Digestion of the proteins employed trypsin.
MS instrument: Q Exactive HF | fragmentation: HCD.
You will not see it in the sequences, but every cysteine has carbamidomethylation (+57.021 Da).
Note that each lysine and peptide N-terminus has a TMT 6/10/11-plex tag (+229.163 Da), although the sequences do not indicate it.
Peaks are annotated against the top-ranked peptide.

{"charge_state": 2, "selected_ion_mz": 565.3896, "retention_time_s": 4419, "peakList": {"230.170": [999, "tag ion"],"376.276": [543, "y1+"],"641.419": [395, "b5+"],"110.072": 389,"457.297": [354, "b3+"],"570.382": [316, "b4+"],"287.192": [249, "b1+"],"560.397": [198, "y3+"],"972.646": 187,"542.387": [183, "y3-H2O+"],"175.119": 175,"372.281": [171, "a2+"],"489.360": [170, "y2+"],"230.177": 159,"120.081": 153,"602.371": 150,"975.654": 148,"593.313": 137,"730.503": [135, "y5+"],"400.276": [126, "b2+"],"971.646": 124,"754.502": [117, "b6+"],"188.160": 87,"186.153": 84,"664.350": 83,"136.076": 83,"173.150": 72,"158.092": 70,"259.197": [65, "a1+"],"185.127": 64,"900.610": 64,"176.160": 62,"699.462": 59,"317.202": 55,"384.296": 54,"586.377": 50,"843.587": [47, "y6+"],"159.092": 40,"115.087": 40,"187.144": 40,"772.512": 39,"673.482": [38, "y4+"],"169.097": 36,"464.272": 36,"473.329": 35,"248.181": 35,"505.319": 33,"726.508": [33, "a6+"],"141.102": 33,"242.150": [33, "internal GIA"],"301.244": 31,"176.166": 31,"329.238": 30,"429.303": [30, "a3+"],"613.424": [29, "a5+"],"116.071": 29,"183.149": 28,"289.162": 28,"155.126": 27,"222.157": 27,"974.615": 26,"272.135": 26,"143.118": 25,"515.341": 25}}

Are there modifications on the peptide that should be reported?
No, none.

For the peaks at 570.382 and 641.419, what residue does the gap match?
The step is 71.037; alanine (A) has residue mass 71.037 and matches it.

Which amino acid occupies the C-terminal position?
Lysine (K)

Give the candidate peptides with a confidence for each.
GLGIAIK, probability 99%